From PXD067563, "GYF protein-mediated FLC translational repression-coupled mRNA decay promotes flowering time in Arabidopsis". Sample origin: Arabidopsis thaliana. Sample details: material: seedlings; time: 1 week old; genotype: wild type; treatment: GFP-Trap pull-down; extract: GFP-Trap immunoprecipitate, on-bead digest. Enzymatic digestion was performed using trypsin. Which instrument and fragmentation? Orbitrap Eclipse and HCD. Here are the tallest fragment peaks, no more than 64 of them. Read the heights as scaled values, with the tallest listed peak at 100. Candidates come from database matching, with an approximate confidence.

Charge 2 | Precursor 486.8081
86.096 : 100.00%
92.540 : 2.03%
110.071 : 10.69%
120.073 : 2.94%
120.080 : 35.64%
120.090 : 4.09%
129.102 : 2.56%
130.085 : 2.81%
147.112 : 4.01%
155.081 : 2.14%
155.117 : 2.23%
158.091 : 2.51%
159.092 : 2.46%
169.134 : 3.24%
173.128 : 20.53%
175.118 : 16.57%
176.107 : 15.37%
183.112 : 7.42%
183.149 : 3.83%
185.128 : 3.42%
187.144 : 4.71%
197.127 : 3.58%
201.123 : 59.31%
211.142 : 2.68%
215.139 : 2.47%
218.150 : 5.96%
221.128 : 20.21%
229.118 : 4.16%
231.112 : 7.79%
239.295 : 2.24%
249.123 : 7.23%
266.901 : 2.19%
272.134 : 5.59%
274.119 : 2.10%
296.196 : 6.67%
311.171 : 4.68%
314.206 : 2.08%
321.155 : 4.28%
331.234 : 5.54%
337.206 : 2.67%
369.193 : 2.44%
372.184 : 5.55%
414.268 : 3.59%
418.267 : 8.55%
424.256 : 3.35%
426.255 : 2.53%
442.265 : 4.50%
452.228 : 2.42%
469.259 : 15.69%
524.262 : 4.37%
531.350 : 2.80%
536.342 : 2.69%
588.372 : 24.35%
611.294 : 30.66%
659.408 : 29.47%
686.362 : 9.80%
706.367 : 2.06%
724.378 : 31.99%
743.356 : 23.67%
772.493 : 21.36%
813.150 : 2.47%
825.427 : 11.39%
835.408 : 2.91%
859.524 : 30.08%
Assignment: ISLAGLSLAK
Reliability: high
Chemical formula: C44H81N11O13
Calculated monoisotopic mass: 971.6015 Da
Error: +0.1 ppm
Bonds covered: 9 of 9
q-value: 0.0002
Neutral mass: 971.602 Da
Peak assignments:
* 86.096 = Imm-L/I
* 201.123 = b_2
* 859.524 = y_9
* 659.408 = y_7
* 588.372 = y_6
* 772.493 = y_8
* 173.128 = a_2
* 418.267 = y_4
* 183.112 = b_2-H2O
* 296.196 = b_3-H2O
* 218.150 = y_2
* 331.234 = y_3
* 442.265 = b_5
* 147.112 = y_1
* 414.268 = a_5
* 185.128 = int. LA
* 424.256 = b_5-H2O
* 130.085 = y_1-NH3
* 531.350 = y_5
* 129.102 = y_1-H2O
* 314.206 = b_3